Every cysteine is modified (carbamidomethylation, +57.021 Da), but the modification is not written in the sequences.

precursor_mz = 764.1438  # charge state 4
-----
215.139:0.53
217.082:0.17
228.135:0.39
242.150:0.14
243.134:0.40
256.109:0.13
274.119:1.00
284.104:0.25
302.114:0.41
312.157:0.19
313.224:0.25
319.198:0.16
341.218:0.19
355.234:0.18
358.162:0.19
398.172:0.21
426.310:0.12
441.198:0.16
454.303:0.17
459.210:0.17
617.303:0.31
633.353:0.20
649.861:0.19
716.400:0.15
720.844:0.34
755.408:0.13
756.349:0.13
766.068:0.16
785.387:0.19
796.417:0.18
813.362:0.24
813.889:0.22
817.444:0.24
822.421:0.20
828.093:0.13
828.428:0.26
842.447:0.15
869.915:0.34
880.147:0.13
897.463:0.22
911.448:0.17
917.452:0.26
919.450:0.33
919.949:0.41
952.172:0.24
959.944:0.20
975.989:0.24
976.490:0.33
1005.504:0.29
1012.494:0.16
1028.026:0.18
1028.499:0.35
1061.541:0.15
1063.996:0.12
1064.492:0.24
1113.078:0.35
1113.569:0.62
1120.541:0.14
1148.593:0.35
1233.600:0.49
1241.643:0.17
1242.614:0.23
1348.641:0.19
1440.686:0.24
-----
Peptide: LEDTLWAGLTDQHVKLPMGMTAENLAAK
Confidence: 90%
Modifications: none; Cleavages seen: 11 of 27; From protein: 3-ketoacyl-CoA thiolase, mitochondrial (Acaa2, Q8BWT1); Location: 144-171; Organism: Mus musculus; Order not shown by the fragments: L1-E2, G8-L9, T10-L16, P17-M18, G19-M20, A22-K28
Assigned peaks: 215.14 a2, 242.15 int AGL, 243.13 b2, 358.16 b3, 441.20 b4-H2O, 459.21 b4, 617.30 y12++, 716.40 y7, 766.07 y22+++, 817.44 y8, 828.09 y23+++, 828.43 y23+++ iso1, 1005.50 y10, 1028.03 y19++, 1113.08 y21++, 1148.59 y22++, 1233.60 y12, 1241.64 y23++
Probably mixed in: DWSFYILAHTEFTPTETDTYACRVK [z=4] - 302.11 b2, 633.35 y5, 796.42 y6, 897.46 y7, 1012.49 y8, 1440.69 y12

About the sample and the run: Organism(s): Mus musculus. The study asks how the mRNA-binding protein CLUH organises mitochondrial metabolism in liver cells in response to nutrients. Label-free proteomics compared primary hepatocytes from liver-specific Cluh knockout mice and wild-type littermates, under basal glucose-rich medium and after 2 h of HBSS starvation. Digest: trypsin. MS/MS on Q Exactive, fragmentation by HCD.